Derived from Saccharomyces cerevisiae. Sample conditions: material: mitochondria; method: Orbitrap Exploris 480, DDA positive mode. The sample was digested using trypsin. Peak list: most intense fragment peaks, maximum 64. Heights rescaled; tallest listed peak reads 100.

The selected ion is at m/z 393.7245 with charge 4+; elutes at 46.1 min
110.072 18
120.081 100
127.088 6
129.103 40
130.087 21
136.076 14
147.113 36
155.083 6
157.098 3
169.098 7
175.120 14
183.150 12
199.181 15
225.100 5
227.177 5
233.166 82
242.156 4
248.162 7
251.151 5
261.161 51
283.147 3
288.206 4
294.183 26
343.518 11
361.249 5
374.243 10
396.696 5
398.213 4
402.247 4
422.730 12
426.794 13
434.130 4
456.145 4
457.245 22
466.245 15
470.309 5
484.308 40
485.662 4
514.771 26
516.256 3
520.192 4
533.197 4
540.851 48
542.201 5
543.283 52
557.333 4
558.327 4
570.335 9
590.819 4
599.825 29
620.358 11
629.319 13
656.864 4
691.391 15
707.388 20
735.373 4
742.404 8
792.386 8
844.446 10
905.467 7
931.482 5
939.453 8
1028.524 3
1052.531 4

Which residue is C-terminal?
Residue: lysine (K).

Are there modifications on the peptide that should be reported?
None to report.

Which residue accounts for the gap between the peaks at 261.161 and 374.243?
The separation is 113.082, consistent with leucine or isoleucine (L/I) at residue mass 113.084.

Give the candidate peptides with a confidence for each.
IFILGPSHHIYFK
Match confidence: 0.99
Alternative assignments: none close

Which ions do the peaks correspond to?
147.113,y1
294.183,y2
457.245,y3
570.335,y4
707.388,y5
844.446,y6
422.730,y6²⁺
931.482,y7
466.245,y7²⁺
1028.524,y8
514.771,y8²⁺
343.518,y8³⁺
543.283,y9²⁺
599.825,y10²⁺
261.161,b2
374.243,b3
558.327,b10²⁺
129.103,y1-H2O
130.087,y1-NH3
590.819,y10-H2O²⁺
233.166,a2
127.088,int GP-CO
155.083,int GP
199.181,int IL-CO
225.100,int SH
227.177,int IL
251.151,int HI
110.072,imm. H
120.081,imm. F
136.076,imm. Y

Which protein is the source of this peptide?
MEMO1 family protein MHO1 (MHO1, P47085), residues 73 to 85.

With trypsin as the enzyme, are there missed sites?
Count: 0.